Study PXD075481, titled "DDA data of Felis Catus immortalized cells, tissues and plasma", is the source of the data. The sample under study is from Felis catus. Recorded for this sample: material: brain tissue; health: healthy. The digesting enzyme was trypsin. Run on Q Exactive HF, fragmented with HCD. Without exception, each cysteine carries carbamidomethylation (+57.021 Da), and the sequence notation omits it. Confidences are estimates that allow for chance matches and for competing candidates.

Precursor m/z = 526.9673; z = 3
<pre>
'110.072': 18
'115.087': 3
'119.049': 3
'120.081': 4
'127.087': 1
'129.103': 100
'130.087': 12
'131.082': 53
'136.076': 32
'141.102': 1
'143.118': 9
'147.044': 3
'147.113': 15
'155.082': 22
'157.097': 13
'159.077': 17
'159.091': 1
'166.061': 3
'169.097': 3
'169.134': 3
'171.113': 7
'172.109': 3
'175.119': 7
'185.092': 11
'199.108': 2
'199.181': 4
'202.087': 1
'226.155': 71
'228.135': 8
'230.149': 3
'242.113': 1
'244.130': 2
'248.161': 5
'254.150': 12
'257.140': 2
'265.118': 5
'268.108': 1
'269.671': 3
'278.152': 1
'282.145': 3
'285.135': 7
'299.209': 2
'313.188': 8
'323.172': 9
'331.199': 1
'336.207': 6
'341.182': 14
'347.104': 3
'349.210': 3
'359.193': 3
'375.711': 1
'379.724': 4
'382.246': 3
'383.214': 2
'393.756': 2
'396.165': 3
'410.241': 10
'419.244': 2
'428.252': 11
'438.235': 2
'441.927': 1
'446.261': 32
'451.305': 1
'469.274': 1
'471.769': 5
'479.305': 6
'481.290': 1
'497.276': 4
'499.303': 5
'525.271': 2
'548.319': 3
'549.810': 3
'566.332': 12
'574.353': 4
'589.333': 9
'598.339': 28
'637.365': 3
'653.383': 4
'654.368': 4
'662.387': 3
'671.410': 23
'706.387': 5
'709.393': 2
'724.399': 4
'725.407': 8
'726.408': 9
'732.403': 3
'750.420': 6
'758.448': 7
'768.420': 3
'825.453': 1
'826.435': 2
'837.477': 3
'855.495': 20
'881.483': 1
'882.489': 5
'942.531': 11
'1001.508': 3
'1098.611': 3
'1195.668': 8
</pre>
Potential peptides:
1. SAPKPGVSPSPKPTTK - 0.99
Calculated mass: 1577.8777 Da
Precursor mass error: +1.5 ppm
Intensity explained: 59%
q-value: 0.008
Source protein: Adenylyl cyclase-associated protein (CAP1, A0ABI8AJ08)
Protein's organism: Felis catus
Stretches of unproven order: S1-A2, G6-V7
Peak labels:
129.103,y(1)-H2O
130.087,y(1)-NH3
131.082,a(2)
147.113,y(1)
159.077,b(2)
228.135,a(3)
230.149,y(2)-H2O
244.130,int. GVS
248.161,y(2)
254.150,int. PGV
282.145,int. PSP
313.188,int. SPK
331.199,y(3)-H2O
336.207,y(6)++
341.182,int. PGVS
349.210,y(3)
379.724,y(7)++
382.246,int. KPGV
410.241,int. PSPK
419.244,y(8)-H2O++
428.252,y(8)++
438.235,int. PGVSP
441.927,y(13)+++
446.261,y(4)
471.769,y(9)++
525.271,int. PGVSPS
549.810,y(11)++
566.332,int. PKPGVS
574.353,y(5)
589.333,y(12)-H2O++
598.339,y(12)++
637.365,b(7)
653.383,y(13)-H2O++
662.387,y(13)++
671.410,y(6)
706.387,b(8)-H2O
724.399,b(8)
758.448,y(7)
837.477,y(8)-H2O
855.495,y(8)
942.531,y(9)
1098.611,y(11)
1195.668,y(12)